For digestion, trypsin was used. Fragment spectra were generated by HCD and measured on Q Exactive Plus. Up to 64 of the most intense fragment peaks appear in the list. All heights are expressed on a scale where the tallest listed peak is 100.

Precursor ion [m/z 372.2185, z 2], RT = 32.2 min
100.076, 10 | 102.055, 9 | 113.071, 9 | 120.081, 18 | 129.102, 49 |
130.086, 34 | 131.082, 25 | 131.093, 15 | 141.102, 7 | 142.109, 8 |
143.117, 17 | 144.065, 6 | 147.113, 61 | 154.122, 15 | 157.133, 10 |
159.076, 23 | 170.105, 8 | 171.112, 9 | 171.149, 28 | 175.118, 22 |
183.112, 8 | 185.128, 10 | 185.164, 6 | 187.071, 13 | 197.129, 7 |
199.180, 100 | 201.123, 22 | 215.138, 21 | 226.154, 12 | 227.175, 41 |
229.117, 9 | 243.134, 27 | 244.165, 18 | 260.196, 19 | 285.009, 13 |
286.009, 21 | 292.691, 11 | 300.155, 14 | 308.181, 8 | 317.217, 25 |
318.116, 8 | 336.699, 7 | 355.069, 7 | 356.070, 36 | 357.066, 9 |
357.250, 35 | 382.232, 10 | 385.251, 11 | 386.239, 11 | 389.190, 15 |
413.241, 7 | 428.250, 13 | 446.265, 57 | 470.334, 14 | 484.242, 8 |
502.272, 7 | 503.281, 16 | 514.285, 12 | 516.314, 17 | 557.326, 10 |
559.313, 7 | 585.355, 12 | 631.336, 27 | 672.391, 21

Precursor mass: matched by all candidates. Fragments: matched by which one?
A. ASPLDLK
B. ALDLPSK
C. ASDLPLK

C, i.e. ASDLPLK. Totals of matched b and y ions: 7 for A, 7 for B and 9 for C.

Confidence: 99%
Assigned peaks: 129.102 -> y1-18, 130.086 -> y1-17, 131.082 -> a2, 147.113 -> y1, 159.076 -> b2, 260.196 -> y2, 336.699 -> y6^2, 357.250 -> y3, 470.334 -> y4, 484.242 -> b5, 585.355 -> y5, 672.391 -> y6